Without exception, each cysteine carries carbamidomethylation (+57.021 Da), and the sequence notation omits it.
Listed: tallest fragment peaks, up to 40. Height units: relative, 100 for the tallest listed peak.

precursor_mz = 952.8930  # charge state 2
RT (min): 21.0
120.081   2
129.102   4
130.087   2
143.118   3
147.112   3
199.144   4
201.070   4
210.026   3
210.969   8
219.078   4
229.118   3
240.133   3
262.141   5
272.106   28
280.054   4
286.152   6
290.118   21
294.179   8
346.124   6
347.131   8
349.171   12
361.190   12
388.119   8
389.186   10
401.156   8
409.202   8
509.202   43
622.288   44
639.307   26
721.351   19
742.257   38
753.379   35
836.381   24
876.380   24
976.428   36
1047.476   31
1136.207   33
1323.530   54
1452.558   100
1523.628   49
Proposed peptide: MSAVEEM[Oxidation]AGM[Oxidation]DVLCSDK
Conf.: confident, 99%
Runners-up: nothing close
Modified residues: oxidation on M7 and oxidation on M10 | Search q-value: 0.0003 | From protein: Plasma membrane ATPase (PPAR00522_LOCUS13731, A0A7S0V2Q9) | Location: 326-342 | Measured neutral mass: 1903.771 Da | Stretches of unproven order: M1-S2, E5-M10
Marked peaks:
ion	m/z
y1-H2O	129.10
y1-NH3	130.09
y1	147.11
b2-H2O	201.07
b2	219.08
y2	262.14
b3-H2O	272.11
b3	290.12
y3	349.17
a4	361.19
b4	389.19
y4	509.20
y5	622.29
y6	721.35
y7	836.38
y10-CH4SO	1047.48

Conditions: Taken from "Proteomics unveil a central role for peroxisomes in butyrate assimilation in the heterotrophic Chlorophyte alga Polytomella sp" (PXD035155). The sample was sourced from Polytomella sp. SAG 198.80. Experimental condition: strain: SAG 198.80; material: cells; medium: HBP medium with butyrate (1 gC/L); time: exponential growth phase. Digested with trypsin. MS instrument: Q Exactive HF.